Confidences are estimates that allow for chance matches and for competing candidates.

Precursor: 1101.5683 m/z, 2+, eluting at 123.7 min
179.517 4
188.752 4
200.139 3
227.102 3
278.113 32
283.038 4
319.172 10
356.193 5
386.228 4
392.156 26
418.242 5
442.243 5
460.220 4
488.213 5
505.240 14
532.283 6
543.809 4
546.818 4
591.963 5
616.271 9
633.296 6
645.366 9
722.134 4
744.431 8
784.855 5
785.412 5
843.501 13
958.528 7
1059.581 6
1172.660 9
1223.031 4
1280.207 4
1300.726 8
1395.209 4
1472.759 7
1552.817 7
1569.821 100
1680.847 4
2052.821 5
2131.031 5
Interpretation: YNNLQPGDQLTDVVLNVSGR
ID confidence: 90%
PTMs: none
Calculated monoisotopic mass: 2201.1077 Da
Mass error: +6.5 ppm
Explained intensity: 78%
Backbone bonds with an ion: 15 of 19
From protein: Lysine--tRNA ligase (KARS1, A0A671XKX2)
Order taken from the database: Y1-N2, G7-D8, S18-R20
Labelled peaks: y15 = 1569.821; b2 = 278.113; b3 = 392.156; b4 = 505.240; y8 = 843.501; y3 = 319.172; y6 = 645.366; y11 = 1172.660; b5-NH3 = 616.271; y7 = 744.431; y12 = 1300.726; y14 = 1472.759; y9 = 958.528; b5 = 633.296; y5 = 532.283; y10 = 1059.581; b4-NH3 = 488.213; y15²⁺ = 785.412; y4 = 418.242; int NLQ = 356.193; y16-NH3 = 1680.847

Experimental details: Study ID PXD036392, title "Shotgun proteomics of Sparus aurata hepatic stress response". The sample derives from Sparus aurata. Recorded for this sample: material: liver; trial: overcrowding; time: 54 days. Protease used: trypsin. MS/MS acquired on Q Exactive.